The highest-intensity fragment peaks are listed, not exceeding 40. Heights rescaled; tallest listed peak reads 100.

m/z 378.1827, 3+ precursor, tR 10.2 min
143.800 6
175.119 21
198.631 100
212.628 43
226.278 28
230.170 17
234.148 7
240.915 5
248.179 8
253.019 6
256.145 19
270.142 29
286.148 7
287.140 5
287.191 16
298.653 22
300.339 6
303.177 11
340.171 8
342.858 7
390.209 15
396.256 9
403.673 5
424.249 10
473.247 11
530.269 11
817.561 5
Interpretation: (tmt)-GHDGM(ox)SQR, 99%
Calculated monoisotopic mass: 1131.5294 Da | Share of listed intensity explained: 51% | Bonds covered: 7 of 7 | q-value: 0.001 | Protein: Vasculin-like protein 1 (GPBP1L1, Q9HC44) | Position in protein: 102-109 | Taxon: Homo sapiens
Matched peaks:
143.800 6 ?
175.119 21 y1
198.631 100 ?
212.628 43 b2 2+
226.278 28 ?
230.170 17 whole tag
234.148 7 ?
240.915 5 ?
248.179 8 ?
253.019 6 ?
256.145 19 ?
270.142 29 b3 2+
286.148 7 y2-NH3
287.140 5 ?
287.191 16 b1
298.653 22 b4 2+
300.339 6 ?
303.177 11 y2
340.171 8 ?
342.858 7 ?
390.209 15 y3
396.256 9 a2
403.673 5 ?
424.249 10 b2
473.247 11 y4-CH4SO
530.269 11 y5-CH4SO
817.561 5 ?

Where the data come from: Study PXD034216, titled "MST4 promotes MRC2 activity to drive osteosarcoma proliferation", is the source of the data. This one is from Homo sapiens. Recorded for this sample: strain: SaOS-2; material: osteosarcoma cells; tmt mix: MST4 overexpression and empty vector control, three replicates each. Enzyme used for proteolysis: trypsin. Which instrument and fragmentation? Orbitrap Fusion and HCD.